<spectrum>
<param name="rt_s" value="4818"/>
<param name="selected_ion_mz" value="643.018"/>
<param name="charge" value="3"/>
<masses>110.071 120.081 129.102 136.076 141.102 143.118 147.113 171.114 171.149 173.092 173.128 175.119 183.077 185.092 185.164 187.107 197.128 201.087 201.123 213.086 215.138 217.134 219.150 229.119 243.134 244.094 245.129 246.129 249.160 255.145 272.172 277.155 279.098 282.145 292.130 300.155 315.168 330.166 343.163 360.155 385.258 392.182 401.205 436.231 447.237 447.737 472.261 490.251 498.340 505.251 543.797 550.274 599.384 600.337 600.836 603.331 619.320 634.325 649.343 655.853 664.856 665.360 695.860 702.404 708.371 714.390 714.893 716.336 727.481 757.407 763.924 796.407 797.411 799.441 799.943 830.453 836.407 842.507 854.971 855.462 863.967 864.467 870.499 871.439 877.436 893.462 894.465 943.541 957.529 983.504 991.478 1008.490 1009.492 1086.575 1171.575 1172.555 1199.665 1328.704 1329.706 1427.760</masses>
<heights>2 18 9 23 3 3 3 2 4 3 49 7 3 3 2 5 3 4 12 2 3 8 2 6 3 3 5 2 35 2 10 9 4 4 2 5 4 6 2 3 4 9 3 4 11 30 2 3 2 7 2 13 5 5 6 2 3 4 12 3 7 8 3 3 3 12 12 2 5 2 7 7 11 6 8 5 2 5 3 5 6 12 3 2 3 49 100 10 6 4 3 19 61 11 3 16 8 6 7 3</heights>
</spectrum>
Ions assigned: y1 +R (175.119) | y2 +P (272.172) | y3 +I (385.258) | y4 +I (498.340) | y5 +T (599.384) | y6 +K (727.481) | y7 +D (842.507) | y8 +D (957.529) | y9 +E (1086.575) | y9^2+ (543.797) | y10 +I (1199.665) | y10^2+ (600.337) | y11 +E (1328.704) | y11^2+ (664.856) | y12 +V (1427.760) | y12^2+ (714.390) | y13^2+ +V (763.924) | y14^2+ +A (799.441) | y15^2+ +E (863.967) | b2 +SI (201.123) | b3 +E (330.166) | b4 +A (401.205) | y2-17 (255.145) | y11-18^2+ (655.853) | y15-17^2+ (855.462) | a2 (173.128) | int EAV-18 (282.145) | int EAV (300.155) | y10^2+ isotope (600.836) | y11^2+ isotope (665.360) | y12^2+ isotope (714.893) | y14^2+ isotope (799.943) | y15^2+ isotope (864.467) | y11 isotope (1329.706)
Leading candidate: SIEAVVEIEDDKTIIPR - 99%
Modifications: none | Intensity explained: 30% | Cleavages seen: 15 of 16 | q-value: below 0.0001 | Protein's organism: Pisum sativum | Residues whose order the peaks leave open: S1-I2

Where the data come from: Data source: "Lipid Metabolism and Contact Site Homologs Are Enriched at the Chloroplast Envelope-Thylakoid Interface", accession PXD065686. Origin (species): Lathyrus oleraceus. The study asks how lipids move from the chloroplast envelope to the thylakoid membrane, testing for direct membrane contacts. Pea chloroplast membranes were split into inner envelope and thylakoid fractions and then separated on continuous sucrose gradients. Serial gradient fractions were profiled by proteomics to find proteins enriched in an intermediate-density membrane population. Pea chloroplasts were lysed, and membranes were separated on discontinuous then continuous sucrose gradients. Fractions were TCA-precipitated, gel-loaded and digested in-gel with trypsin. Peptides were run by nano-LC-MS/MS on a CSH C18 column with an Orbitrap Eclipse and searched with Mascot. Digested with trypsin. MS instrument: Orbitrap Eclipse.